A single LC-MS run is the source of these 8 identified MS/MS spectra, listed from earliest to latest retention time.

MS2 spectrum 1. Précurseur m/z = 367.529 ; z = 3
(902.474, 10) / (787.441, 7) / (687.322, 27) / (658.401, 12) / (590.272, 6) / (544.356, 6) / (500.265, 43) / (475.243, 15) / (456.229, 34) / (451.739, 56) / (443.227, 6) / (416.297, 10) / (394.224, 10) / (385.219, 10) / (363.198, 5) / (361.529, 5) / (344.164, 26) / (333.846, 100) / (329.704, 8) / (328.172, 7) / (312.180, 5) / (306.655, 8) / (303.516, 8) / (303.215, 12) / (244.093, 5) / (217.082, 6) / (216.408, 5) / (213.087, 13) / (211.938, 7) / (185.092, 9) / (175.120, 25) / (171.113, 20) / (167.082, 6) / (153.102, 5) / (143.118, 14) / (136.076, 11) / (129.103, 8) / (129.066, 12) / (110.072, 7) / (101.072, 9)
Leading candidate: TPDENQLKR
Match probability: 99%
Alternatives: none found
Ion assignments: 101.072 is immonium Q, 171.113 is a(2)+, 175.120 is y(1)+, 303.215 is y(2)+, 329.704 is y(5)++, 333.846 is y(8)+++, 361.529 is p-H2O+++, 385.219 is y(6)-H2O++, 394.224 is y(6)++, 416.297 is y(3)+, 443.227 is y(7)-NH3++, 451.739 is y(7)++, 500.265 is y(8)++, 544.356 is y(4)+, 658.401 is y(5)+, 787.441 is y(6)+, 902.474 is y(7)+

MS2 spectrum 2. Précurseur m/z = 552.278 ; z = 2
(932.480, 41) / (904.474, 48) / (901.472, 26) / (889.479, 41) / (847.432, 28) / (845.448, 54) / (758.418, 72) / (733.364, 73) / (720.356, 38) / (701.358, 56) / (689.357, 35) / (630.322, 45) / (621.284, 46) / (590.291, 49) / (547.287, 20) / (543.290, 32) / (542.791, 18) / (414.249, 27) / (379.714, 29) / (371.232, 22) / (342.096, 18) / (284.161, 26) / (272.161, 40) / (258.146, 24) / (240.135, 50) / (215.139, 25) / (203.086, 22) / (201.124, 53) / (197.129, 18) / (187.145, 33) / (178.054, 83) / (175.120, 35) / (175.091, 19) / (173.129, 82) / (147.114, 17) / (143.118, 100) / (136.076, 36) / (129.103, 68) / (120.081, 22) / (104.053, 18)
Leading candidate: MASLASEPAAR
Match probability: 90%
Alternatives: none found
Ion assignments: 104.053 is immonium M, 175.091 is a(2)+, 175.120 is y(1)+, 203.086 is b(2)+, 414.249 is y(4)+, 543.290 is y(5)+, 630.322 is y(6)+, 701.358 is y(7)+, 901.472 is y(9)+

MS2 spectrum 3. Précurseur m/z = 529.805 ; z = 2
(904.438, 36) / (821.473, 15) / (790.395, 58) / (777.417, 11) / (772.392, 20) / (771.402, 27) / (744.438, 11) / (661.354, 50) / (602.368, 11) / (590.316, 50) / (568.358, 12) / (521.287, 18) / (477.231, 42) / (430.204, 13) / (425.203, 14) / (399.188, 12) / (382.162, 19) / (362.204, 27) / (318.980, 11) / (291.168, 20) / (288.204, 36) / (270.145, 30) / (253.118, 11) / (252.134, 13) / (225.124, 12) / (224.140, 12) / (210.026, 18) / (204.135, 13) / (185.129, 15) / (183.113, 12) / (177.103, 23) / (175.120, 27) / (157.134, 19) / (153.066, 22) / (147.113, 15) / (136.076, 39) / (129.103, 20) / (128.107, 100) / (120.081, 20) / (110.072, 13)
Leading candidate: RASDVLEIR
Match probability: 90%
Alternatives: none found
Ion assignments: 175.120 is y(1)+, 288.204 is y(2)+, 430.204 is b(4)+, 521.287 is p-NH3++, 744.438 is y(6)+, 771.402 is b(7)+

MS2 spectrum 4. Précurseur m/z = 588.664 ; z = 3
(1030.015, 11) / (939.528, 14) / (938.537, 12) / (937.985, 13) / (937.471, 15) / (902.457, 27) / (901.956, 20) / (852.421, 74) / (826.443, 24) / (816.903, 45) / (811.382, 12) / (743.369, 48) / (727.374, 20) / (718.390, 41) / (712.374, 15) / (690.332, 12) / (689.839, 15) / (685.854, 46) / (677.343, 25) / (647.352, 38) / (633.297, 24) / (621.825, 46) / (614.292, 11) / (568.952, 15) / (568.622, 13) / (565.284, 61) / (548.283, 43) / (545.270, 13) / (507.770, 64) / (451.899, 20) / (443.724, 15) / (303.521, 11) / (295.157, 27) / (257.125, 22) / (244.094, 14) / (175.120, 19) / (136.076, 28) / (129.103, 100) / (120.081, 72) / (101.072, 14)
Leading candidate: NRVDELVLIDANHKK
Match probability: 90%
Alternatives: none found
Ion assignments: 129.103 is y(1)-H2O+, 614.292 is b(5)+, 712.374 is y(6)+, 727.374 is b(6)+, 826.443 is b(7)+, 938.537 is y(8)+, 939.528 is b(8)+

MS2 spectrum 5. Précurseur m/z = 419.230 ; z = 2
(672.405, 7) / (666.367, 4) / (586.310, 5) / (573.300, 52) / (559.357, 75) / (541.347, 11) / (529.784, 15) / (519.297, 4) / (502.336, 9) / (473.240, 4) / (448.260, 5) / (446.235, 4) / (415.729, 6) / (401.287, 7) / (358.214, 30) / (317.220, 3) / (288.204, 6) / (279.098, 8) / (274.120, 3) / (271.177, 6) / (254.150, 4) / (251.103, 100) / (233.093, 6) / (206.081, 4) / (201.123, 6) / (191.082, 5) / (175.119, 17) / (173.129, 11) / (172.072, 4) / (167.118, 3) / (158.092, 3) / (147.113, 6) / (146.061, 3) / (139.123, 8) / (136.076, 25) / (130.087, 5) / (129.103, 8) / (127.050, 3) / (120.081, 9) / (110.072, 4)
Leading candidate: DYGTILR
Match probability: 99%
Alternatives: none found
Ion assignments: 136.076 is immonium Y, 158.092 is y(1)-NH3+, 175.119 is y(1)+, 251.103 is a(2)+, 271.177 is y(2)-NH3+, 279.098 is b(2)+, 288.204 is y(2)+, 401.287 is y(3)+, 502.336 is y(4)+, 541.347 is y(5)-H2O+, 559.357 is y(5)+

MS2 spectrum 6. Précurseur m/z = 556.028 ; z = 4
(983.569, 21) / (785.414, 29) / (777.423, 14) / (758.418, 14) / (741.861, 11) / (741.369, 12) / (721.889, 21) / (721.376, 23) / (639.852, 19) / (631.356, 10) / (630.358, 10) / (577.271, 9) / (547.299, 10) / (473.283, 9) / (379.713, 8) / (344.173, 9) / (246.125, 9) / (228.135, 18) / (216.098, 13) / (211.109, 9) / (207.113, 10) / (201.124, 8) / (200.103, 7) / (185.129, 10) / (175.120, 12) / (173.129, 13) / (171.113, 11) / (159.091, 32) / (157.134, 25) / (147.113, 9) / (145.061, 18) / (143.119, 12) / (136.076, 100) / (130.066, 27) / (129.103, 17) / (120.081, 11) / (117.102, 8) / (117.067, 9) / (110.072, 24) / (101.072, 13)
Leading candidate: SGAYSWGAYGTHPYVLLNHK
Match probability: 90%
Alternatives: none found
Ion assignments: 110.072 is immonium H, 117.067 is a(2)+, 129.103 is y(1)-H2O+, 136.076 is immonium Y, 145.061 is b(2)+, 147.113 is y(1)+, 159.091 is immonium W, 216.098 is b(3)+, 228.135 is LN internal, 639.852 is y(11)++, 785.414 is y(14)++, 983.569 is y(8)+

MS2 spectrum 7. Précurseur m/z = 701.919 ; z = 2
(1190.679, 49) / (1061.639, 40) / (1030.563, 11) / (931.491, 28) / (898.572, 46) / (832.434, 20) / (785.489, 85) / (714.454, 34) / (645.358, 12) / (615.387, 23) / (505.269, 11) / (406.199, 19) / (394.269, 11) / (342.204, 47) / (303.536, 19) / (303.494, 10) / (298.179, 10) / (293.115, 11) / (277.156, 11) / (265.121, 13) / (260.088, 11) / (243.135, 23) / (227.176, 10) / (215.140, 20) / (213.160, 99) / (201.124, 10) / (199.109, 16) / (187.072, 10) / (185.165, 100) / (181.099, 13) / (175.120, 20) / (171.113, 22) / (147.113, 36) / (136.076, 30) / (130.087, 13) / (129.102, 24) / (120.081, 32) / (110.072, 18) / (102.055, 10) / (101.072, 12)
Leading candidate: VLEYLAVQQLVK
Match probability: 99%
Alternatives: none found
Ion assignments: 101.072 is immonium Q, 102.055 is immonium E, 129.102 is y(1)-H2O+, 130.087 is y(1)-NH3+, 136.076 is immonium Y, 147.113 is y(1)+, 171.113 is AV internal, 185.165 is a(2)+, 213.160 is b(2)+, 215.140 is LE-CO internal, 243.135 is LE internal, 265.121 is EY-CO internal, 277.156 is YL internal, 293.115 is EY internal, 342.204 is b(3)+, 406.199 is LEY internal, 505.269 is b(4)+, 615.387 is y(5)+, 714.454 is y(6)+, 785.489 is y(7)+, 898.572 is y(8)+, 1061.639 is y(9)+, 1190.679 is y(10)+

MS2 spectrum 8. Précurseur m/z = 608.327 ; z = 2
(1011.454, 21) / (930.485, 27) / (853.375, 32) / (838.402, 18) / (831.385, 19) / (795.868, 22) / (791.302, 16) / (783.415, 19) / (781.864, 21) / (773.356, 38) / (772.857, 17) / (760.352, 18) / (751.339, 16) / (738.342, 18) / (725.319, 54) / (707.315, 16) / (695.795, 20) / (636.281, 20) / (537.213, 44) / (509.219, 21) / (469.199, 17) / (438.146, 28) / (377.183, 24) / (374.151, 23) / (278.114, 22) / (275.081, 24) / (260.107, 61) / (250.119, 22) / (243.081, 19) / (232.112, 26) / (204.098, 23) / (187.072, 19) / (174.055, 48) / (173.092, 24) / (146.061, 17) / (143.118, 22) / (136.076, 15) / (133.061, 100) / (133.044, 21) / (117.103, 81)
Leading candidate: TAIFNYLFAR
Match probability: 90%
Alternatives: none found
Ion assignments: 136.076 is immonium Y, 173.092 is b(2)+, 783.415 is y(6)+, 930.485 is y(7)+

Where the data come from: Sample from Cohnella sp. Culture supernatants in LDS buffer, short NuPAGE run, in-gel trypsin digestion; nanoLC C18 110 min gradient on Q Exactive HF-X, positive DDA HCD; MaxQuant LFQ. The protein sample was treated with trypsin for digestion. Peptides were fragmented with HCD.